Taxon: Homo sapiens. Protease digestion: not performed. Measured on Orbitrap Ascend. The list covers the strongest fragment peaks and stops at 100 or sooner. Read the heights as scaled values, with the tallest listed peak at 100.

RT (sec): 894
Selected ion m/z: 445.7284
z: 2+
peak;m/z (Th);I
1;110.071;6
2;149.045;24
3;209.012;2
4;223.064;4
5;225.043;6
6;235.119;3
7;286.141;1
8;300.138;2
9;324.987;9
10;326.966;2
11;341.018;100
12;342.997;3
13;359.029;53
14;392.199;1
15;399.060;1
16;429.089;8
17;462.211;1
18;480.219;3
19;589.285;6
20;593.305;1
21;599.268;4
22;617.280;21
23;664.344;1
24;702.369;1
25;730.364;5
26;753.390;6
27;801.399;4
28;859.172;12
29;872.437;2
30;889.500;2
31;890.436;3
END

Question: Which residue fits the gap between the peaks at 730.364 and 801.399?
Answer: Subtraction gives 71.035, which matches the residue mass of alanine (A) (71.037).

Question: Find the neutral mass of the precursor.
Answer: From (m/z − 1.00728) × 2 we get 889.442 Da.

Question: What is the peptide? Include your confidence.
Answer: {"HPSGTHIAA": "99%"}

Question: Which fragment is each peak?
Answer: 753.390 is y8 | 235.119 is b2 | 480.219 is b5 | 617.280 is b6 | 730.364 is b7 | 801.399 is b8 | 462.211 is b5-H2O | 599.268 is b6-H2O | 300.138 is b6-H2O++ | 392.199 is b8-H2O++ | 589.285 is a6 | 702.369 is a7 | 110.071 is immonium H

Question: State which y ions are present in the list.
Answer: y8.

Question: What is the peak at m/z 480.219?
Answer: At m/z 480.219: b5, corresponding to the first 5 residues (HPSGT), charge 1+.